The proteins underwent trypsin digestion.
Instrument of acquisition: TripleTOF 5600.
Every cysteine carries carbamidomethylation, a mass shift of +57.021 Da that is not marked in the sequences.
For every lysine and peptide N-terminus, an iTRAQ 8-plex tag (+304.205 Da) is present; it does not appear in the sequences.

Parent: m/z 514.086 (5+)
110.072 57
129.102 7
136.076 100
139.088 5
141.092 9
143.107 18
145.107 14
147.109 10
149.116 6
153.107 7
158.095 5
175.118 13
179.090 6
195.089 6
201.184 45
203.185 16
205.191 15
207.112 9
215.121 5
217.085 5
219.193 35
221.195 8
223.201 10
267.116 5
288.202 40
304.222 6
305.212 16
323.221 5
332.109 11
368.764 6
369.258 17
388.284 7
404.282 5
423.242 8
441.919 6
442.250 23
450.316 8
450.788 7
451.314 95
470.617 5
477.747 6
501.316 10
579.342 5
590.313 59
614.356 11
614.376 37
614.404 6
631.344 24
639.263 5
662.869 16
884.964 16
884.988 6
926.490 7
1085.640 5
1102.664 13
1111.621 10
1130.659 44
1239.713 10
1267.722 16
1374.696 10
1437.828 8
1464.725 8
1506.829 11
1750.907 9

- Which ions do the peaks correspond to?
  110.072 immonium H
136.076 immonium Y
195.089 internal HG
217.085 internal SE
305.212 tag ion
332.109 internal SED
369.258 b(1)²⁺
423.242 b(5)³⁺
442.250 b(6)³⁺
450.788 b(2)²⁺
451.314 y(1)
501.316 b(3)²⁺
590.313 b(10)³⁺
614.376 y(2)
662.869 b(6)²⁺
884.964 b(10)²⁺
1102.664 a(4)
1130.659 b(4)
1239.713 a(5)
1267.722 b(5)
1437.828 b(7)
1506.829 b(8)-H2O
1750.907 b(10)-H2O

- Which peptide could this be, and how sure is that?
  KYTEHGISEDLAYK
Conf.: 0.99

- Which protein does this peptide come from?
  Ketol-acid reductoisomerase, chloroplastic (Ahy_B02g057799, A0A445ADB6), residues 334 to 347.